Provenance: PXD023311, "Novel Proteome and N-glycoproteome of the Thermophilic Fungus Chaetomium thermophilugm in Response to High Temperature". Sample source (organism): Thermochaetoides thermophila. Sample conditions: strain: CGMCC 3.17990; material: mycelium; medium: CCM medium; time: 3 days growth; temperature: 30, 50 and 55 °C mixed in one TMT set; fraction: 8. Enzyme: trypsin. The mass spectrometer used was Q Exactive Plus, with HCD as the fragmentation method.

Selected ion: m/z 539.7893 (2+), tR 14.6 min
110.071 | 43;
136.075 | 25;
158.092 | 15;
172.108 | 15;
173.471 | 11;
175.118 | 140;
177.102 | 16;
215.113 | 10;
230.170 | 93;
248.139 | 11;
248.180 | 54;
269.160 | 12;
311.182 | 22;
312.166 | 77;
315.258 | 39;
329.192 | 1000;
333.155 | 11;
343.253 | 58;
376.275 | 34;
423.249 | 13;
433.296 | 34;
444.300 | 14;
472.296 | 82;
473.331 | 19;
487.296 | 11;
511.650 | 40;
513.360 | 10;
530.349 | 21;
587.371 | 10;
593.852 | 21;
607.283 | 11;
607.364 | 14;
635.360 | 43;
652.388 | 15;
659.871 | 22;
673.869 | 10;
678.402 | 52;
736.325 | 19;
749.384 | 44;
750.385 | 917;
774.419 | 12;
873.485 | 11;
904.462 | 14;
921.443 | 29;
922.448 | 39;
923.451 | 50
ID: [+229.1629]-IEYDPGR
Conf.: 0.98
Precursor error: -1.6 ppm; Bond coverage: 5 of 6; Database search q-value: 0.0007; From protein: Large ribosomal subunit protein uL2m (CTHT_0009980, G0S0G9); Position in protein: 148-154; Organism: Chaetomium thermophilum; Neutral mass: 1077.564 Da
Matched peaks:
y3	329.192
b4	750.385
y1	175.118
tag ion	230.170
b2	472.296
y3-NH3	312.166
b1	343.253
b3	635.360
a1	315.258
immonium Y	136.075
y3-H2O	311.182
y6	736.325
y1-NH3	158.092
b6	904.462
a2	444.300
a3	607.364
y5	607.283
y2-NH3	215.113